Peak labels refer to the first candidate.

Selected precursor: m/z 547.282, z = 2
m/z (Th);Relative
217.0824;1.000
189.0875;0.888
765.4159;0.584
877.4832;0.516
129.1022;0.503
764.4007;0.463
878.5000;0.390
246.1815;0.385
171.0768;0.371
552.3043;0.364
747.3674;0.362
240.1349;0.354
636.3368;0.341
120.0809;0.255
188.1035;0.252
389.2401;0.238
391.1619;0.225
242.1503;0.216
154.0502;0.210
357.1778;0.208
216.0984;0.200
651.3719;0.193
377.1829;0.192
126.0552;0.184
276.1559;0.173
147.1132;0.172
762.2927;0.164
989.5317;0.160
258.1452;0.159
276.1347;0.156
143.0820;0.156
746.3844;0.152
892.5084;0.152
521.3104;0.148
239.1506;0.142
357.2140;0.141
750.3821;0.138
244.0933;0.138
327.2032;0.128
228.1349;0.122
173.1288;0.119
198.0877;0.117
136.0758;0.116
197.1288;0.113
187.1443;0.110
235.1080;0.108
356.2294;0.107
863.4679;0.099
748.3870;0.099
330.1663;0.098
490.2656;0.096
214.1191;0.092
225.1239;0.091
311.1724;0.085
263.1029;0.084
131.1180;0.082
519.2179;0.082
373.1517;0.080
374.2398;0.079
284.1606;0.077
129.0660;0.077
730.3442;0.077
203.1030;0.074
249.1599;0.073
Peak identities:
mz,ion
120.0809,Imm-F
189.0875,a2
217.0824,b2
246.1815,y2
330.1663,b3
356.2294,y3-18
357.1778,int(LQD)
357.2140,y3-17
374.2398,y3
391.1619,int(QDF)
519.2179,int(QDFQ)
521.3104,y4
636.3368,y5
746.3844,y6-18
747.3674,y6-17
764.4007,y6
877.4832,y7
Interpretation: SELQDFQKV [99%]
Bond coverage: 6 of 8; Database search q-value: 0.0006; Protein's organism: Homo sapiens; Measured neutral mass: 1092.549 Da; Residues whose order the peaks leave open: S1-E2, K8-V9

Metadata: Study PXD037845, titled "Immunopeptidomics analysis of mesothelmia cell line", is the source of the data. Species of origin: Homo sapiens. Digestion: none; peptides measured without protease treatment. Acquisition was done on Orbitrap Fusion.